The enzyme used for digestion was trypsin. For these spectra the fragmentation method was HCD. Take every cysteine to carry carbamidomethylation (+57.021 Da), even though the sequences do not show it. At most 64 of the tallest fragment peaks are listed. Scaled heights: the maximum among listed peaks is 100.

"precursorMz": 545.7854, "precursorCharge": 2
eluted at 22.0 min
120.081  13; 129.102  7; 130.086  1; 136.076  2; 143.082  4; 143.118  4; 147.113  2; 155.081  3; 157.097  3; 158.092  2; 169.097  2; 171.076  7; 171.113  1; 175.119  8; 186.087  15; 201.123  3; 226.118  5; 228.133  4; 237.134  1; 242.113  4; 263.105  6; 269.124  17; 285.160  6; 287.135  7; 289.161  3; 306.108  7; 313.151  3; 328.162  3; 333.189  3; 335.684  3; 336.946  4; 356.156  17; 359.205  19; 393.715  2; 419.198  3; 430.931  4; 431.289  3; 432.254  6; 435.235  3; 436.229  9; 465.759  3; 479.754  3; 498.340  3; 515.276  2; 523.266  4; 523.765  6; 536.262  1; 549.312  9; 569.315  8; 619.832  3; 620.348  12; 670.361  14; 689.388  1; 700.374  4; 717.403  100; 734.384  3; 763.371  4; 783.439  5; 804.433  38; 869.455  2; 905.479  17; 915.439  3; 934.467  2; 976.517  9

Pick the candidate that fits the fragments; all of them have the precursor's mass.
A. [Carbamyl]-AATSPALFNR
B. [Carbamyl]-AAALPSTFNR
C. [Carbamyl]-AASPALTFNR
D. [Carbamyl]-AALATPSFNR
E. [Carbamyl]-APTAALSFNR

[Carbamyl]-AATSPALFNR, candidate A.

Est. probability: 0.99
Annotated peaks:
mz,ion
175.12,y(1)
289.16,y(2)
436.23,y(3)
549.31,y(4)
620.35,y(5)
717.40,y(6)
359.21,y(6)^2+
804.43,y(7)
905.48,y(8)
976.52,y(9)
186.09,b(2)
287.14,b(3)
419.20,y(3)-NH3
700.37,y(6)-NH3
393.72,y(7)-H2O^2+
479.75,y(9)-H2O^2+
269.12,b(3)-H2O
356.16,b(4)-H2O
158.09,a(2)
169.10,PA internal
120.08,imm. F